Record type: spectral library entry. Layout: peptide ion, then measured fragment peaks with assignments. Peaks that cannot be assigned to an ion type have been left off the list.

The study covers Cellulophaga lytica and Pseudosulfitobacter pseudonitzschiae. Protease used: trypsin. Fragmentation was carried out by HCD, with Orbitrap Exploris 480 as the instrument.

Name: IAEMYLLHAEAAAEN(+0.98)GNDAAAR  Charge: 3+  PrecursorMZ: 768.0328
```text
102.055 11 <imm. E>
110.071 8 <imm. H>
136.076 7 <imm. Y>
143.082 5 <internal AA>
157.134 39 <a2>
173.093 6 <internal AE-CO>
175.119 10 <y1>
185.129 55 <b2>
201.087 15 <internal AE>
246.156 8 <y2>
261.090 5 <internal EM>
314.171 29 <b3>
317.193 10 <y3>
332.127 5 <internal AEM>
388.231 25 <y4>
409.185 5 <internal HAEA>
424.156 5 <internal EMY>
445.212 5 <b4>
503.258 11 <y5>
586.296 10 <b10(2+)>
608.273 8 <b5>
617.302 12 <y6>
621.814 14 <b11(2+)>
674.323 43 <y7>
721.357 7 <b6>
734.825 22 <y15(2+)>
772.323 6 <y8-NH3>
789.350 100 <y8>
847.908 7 <y17(2+)>
900.382 11 <y9-H2O>
901.372 6 <y9-NH3>
918.393 60 <y9>
929.447 26 <y18(2+)>
971.508 6 <b8>
989.430 38 <y10>
994.964 17 <y19(2+)>
1050.477 8 <y20-H2O(2+)>
1059.492 35 <y20(2+)>
1060.469 35 <y11>
1086.497 7 <y21-NH3(2+)>
1095.008 25 <y21(2+)>
1131.507 19 <y12>
1171.584 11 <b10>
1242.612 14 <b11>
1260.547 15 <y13>
1313.648 13 <b12>
1331.585 22 <y14>
1384.695 6 <b13>
1468.644 11 <y15>
```
Match probability: 99%

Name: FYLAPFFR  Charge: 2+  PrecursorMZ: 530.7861
```text
120.081 42 <imm. F>
136.076 40 <imm. Y>
157.134 1 <internal LA-CO>
175.119 7 <y1>
185.129 2 <internal LA>
245.128 3 <internal PF>
249.159 4 <internal YL-CO>
277.155 4 <internal YL>
283.144 75 <a2>
283.659 7 <y4(2+)>
305.161 2 <y2-NH3>
311.139 40 <b2>
316.166 1 <internal APF>
319.177 1 <y5(2+)>
322.188 2 <y2>
348.194 2 <internal YLA>
392.196 2 <internal PFF>
424.223 9 <b3>
452.225 1 <y3-NH3>
469.257 2 <y3>
549.283 9 <y4-NH3>
566.309 62 <y4>
637.346 53 <y5>
733.404 1 <y6-NH3>
750.430 100 <y6>
913.494 15 <y7>
```
Match probability: 99%

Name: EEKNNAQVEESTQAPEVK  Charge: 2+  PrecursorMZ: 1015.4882
```text
129.103 38 <y1-H2O>
227.104 10 <internal PE>
246.182 20 <y2>
472.277 100 <y4>
501.232 8 <b4>
543.315 32 <y5>
669.284 9 <b6-NH3>
686.311 12 <b6>
772.411 10 <y7>
797.349 8 <b7-NH3>
859.453 21 <y8>
886.449 15 <y16(2+)>
913.455 12 <b8>
988.490 15 <y9>
989.494 15 <y9 13C>
1006.485 39 <prec-H2O(2+)>
1006.981 89 <prec-NH3(2+)>
1042.479 9 <b9>
1117.524 43 <y10>
1216.606 29 <y11>
1344.672 21 <y12>
1415.710 21 <y13>
1643.786 17 <y15>
```
Match probability: 99%

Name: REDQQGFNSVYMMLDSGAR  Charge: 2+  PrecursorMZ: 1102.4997
```text
112.087 2 <imm. R-NH3>
136.076 2 <imm. Y>
157.109 3 <y1-H2O>
158.092 2 <y1-NH3>
175.119 14 <y1>
286.151 8 <b2>
303.178 4 <y3>
373.185 4 <a3>
384.150 3 <b3-NH3>
390.210 100 <y4>
401.178 64 <b3>
488.211 5 <y5-NH3>
505.237 4 <y5>
529.238 3 <b4>
601.296 3 <y6-NH3>
618.315 2 <y6>
657.293 3 <b5>
714.314 2 <b6>
749.361 3 <y7>
861.387 3 <b7>
880.401 2 <y8>
975.429 4 <b8>
1043.459 3 <y9>
1062.453 3 <b9>
1093.994 78 <prec-NH3(2+)>
1133.539 3 <a10>
1161.532 5 <b10>
1229.564 3 <y11>
1324.578 3 <b11>
1325.598 2 <y12-H2O>
1455.645 2 <b12>
1456.651 3 <b12 13C>
1547.685 2 <y14>
1586.658 3 <b13>
1803.823 11 <y16>
1804.820 13 <y16 13C>
1814.796 20 <b15>
1815.784 25 <b15 13C>
```
Match probability: 99%